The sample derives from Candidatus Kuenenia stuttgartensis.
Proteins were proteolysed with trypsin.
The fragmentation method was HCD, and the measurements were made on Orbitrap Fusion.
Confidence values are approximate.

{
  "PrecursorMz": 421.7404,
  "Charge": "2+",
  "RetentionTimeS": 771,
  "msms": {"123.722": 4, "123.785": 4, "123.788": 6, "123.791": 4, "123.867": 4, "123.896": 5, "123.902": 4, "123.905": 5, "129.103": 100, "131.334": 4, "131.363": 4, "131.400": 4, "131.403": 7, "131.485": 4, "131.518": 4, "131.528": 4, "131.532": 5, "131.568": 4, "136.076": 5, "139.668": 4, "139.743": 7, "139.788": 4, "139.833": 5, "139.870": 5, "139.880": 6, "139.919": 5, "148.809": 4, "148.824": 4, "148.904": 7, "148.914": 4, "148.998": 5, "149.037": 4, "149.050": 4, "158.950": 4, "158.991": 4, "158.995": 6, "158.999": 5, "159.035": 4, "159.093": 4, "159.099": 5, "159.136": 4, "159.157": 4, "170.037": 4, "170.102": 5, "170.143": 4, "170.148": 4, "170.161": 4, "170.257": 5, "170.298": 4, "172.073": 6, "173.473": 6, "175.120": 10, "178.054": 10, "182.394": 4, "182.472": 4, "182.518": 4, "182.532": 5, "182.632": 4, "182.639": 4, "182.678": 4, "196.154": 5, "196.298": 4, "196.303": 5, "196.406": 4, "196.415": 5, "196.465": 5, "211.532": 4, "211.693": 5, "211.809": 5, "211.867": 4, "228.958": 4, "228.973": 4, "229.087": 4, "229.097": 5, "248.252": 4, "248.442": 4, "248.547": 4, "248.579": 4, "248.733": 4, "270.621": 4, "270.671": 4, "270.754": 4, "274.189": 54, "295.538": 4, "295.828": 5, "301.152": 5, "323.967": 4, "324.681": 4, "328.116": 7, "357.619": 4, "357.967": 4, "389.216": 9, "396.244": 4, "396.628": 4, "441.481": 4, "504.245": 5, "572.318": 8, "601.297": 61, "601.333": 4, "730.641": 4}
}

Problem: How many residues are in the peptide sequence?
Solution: 7 amino acid residues.

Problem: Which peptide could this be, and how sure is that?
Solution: LKPDDVR - strong, 95%

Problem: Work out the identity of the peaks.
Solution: 175.120 -> y1+ | 274.189 -> y2+ | 301.152 -> y5++ | 328.116 -> internal PDD | 389.216 -> y3+ | 504.245 -> y4+ | 601.297 -> y5+

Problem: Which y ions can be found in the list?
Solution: y1, y2, y3, y4 and y5.

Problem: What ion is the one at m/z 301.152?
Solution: It is y5++ at m/z 301.152: the last 5 residues (PDDVR), charge 2+.

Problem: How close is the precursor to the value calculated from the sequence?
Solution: Against the calculated m/z of 421.7402, the error is +0.6 ppm.